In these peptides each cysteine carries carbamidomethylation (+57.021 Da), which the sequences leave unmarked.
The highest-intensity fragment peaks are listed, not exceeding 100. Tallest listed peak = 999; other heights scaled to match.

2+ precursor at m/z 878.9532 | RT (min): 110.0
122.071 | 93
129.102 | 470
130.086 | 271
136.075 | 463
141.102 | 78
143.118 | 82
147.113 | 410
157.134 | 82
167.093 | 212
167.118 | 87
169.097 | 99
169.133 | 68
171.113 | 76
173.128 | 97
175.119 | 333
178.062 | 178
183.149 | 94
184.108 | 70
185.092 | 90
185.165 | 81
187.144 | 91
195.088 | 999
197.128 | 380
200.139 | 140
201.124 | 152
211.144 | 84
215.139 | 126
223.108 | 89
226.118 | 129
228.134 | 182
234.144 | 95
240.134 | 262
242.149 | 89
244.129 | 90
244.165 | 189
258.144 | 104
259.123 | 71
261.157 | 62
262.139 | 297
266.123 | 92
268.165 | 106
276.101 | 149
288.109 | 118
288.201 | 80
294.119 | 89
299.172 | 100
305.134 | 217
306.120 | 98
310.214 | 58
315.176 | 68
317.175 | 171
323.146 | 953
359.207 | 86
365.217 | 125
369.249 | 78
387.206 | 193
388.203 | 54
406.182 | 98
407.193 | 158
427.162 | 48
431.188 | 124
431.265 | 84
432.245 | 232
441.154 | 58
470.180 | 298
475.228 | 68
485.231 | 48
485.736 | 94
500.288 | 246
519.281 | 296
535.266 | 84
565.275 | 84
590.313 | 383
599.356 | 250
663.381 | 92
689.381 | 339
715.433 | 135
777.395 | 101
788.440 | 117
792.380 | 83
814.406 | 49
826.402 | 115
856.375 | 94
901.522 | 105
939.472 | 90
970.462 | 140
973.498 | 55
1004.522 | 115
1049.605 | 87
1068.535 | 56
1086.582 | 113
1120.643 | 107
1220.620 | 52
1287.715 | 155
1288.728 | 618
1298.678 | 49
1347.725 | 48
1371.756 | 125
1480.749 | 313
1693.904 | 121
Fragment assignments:
147.113: y1 +K
262.139: y2 +D
432.245: y4 +GL
519.281: y5 +S
590.313: y6 +A
689.381: y7 +V
195.088: b2 +GH
323.146: b3 +Q
470.180: b4 +M[Oxidation]
856.375: b8
485.231: b9(2+) +L
1068.535: b10 +V
129.102: y1-18
130.086: y1-17
244.129: y2-18
305.134: b3-18
306.120: b3-17
406.182: b4-64
792.380: b8-64
1004.522: b10-64
1220.620: b12-18
167.093: a2
240.134: int(PAA)
258.144: int(VAS)
431.265: int(AFLV)
500.288: int(PAAFL)
599.356: int(PAAFLV)
Rank 1: GHQM[Oxidation]PAAFLVVASGLDK
Estimated confidence: 0.99
Mods: oxidation on M4; Calculated mass: 1755.8978 Da; Mass error: -3.4 ppm; Bond coverage: 11 of 16; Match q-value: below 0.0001; Residues the ladder does not order: G1-H2, P5-F8, G14-L15

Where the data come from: The analysed material came from Schistosoma mansoni. The protease here was trypsin.